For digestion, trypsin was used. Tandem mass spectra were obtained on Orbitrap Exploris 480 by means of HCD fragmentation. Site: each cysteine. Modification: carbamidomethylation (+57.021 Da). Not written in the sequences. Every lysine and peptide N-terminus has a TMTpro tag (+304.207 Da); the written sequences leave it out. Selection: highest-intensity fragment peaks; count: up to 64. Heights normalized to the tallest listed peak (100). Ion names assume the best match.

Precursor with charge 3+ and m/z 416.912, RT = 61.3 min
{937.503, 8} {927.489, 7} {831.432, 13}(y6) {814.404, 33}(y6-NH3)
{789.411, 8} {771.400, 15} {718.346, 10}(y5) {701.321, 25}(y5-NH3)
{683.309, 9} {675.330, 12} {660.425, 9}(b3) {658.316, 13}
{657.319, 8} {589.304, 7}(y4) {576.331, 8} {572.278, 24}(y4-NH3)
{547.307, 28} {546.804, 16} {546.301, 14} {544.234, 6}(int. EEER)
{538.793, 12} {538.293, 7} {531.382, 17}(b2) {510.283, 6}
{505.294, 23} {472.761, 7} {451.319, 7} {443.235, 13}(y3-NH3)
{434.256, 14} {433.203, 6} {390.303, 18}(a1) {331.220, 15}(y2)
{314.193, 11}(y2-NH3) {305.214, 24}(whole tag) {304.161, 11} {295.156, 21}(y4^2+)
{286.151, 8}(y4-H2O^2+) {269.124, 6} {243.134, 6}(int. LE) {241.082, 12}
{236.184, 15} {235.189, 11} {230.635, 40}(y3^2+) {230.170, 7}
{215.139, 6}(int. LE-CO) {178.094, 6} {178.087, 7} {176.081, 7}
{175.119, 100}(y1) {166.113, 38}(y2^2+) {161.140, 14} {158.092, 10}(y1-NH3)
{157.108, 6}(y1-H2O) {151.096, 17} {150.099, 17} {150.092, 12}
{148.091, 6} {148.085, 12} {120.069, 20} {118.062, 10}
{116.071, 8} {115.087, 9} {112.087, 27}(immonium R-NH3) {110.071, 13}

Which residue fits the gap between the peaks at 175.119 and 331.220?
Subtraction gives 156.101, which matches the residue mass of arginine (R) (156.101).

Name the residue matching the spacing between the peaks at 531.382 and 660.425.
The distance between the peaks is 129.043, which fits the residue mass of glutamate (E), 129.043.

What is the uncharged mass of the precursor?
1247.714 Da, where the mass equals 3 times (m/z − 1.00728).

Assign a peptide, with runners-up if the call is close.
- LLEEERR (0.99)